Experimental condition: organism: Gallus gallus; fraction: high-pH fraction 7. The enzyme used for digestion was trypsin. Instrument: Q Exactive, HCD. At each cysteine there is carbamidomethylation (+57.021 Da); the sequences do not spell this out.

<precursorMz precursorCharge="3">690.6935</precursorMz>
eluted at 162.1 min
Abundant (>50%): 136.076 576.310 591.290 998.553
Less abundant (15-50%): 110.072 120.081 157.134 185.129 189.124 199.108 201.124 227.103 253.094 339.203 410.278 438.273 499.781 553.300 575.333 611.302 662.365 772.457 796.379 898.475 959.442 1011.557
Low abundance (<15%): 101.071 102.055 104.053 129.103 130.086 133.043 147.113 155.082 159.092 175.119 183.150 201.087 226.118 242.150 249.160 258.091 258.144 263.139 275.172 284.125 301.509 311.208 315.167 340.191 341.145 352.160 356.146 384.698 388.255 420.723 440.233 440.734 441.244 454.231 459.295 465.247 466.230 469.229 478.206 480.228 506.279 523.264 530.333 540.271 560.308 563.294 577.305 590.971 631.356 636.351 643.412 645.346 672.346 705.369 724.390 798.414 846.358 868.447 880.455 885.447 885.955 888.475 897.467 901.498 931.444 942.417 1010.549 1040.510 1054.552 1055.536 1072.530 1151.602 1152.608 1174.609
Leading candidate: LNHTGLCYLPEELAALQK [0.99]
Precursor error: -1.4 ppm; Bond coverage: 13 of 17; Observed mass: 2069.059 Da
Peak identities:
ion	m/z
immonium Y	136.076
y9	998.553
b8	959.442
y9(2+)	499.781
b7	796.379
immonium H	110.072
internal PEELAA	611.302
y7	772.457
b9	1072.530
immonium C(cam)	133.043
y4	459.295
internal PEE	356.146
y1	147.113
y8	901.498
y1-18	129.103
y5	530.333
b6	636.351
internal LPEE	469.229
y3	388.255
y6	643.412
a8	931.444
immonium E	102.055
internal PEELA	540.271
b5	523.264
y2-17	258.144
b8(2+)	480.228
immonium Q	101.071
b8-17	942.417
y1-17	130.086
y2	275.172